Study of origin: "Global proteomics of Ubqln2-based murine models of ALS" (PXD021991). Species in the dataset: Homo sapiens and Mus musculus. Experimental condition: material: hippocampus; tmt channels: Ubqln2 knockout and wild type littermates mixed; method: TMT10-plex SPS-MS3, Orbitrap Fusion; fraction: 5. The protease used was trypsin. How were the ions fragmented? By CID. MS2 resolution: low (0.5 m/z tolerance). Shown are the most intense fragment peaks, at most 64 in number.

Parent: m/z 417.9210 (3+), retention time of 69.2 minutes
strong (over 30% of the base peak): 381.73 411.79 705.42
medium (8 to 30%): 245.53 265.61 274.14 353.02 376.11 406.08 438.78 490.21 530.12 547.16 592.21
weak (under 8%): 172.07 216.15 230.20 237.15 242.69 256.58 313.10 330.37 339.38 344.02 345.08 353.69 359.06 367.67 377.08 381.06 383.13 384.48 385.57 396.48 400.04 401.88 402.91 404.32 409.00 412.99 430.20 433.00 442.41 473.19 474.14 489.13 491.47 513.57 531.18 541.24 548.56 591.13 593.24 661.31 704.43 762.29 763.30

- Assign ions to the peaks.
  precursor-18^3: 411.79
b5: 705.42
b6^2: 381.73
y3^2: 274.14
b5^2: 353.02
b4: 592.21
y3: 547.16
y2: 490.21
y3-17: 530.12
y1: 376.11
b7^2: 438.78
y2^2: 245.53
b6: 762.29
y2-17: 473.19
b4 13C: 593.24
y3-17 13C: 531.18
b6 13C: 763.30
y2-17 13C: 474.14

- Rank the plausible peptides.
  [TMT6plex]-FTGGIGNK[TMT6plex]
Estimated probability: 0.99
Other contenders: n/a